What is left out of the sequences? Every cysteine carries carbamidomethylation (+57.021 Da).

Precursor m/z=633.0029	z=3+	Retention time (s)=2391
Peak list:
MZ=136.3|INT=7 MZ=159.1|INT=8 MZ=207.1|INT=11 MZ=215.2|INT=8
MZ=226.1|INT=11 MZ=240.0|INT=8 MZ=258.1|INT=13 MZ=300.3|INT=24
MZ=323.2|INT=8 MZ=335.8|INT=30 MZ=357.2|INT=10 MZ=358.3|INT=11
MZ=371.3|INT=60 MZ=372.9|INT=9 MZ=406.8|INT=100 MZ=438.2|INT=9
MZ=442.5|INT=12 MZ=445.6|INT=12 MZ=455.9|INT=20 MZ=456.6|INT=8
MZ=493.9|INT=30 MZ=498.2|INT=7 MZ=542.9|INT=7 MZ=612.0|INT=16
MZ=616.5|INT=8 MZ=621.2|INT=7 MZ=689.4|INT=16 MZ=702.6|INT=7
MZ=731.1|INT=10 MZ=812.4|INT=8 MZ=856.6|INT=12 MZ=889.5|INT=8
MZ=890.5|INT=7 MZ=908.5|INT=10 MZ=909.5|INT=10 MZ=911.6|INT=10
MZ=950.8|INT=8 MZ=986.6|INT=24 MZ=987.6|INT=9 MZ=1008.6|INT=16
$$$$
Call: RAYAHAAAVPGDLVEAASK (prob. 90%)
Mods: none; Molecular formula: C83H133N25O26; Error: +0.8 ppm; Matched intensity: 58%; Bond coverage: 6 of 18; Measured neutral mass: 1895.987 Da; Residues the ladder does not order: R1-H5, G11-K19
Peak assignments:
- immonium Y, 136.3
- b5++, 300.3
- b6++, 335.8
- y4-H2O, 358.3
- b7++, 371.3
- b8++, 406.8
- y9++, 445.6
- b9++, 456.6
- y10++, 493.9
- b8, 812.4
- y9, 889.5
- b9, 911.6
- y10, 986.6
- y10 isotope, 987.6
- b10, 1008.6

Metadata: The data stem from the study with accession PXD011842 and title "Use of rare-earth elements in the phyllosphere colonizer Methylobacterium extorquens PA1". Species of origin: Methylorubrum extorquens PA1. The sample: strain: PA1; material: bacterial cells. The proteins had been digested by trypsin. The measurements used Orbitrap Fusion as the mass spectrometer and HCD for fragmentation. Fragments were measured at unit resolution, so match them within 0.5 m/z.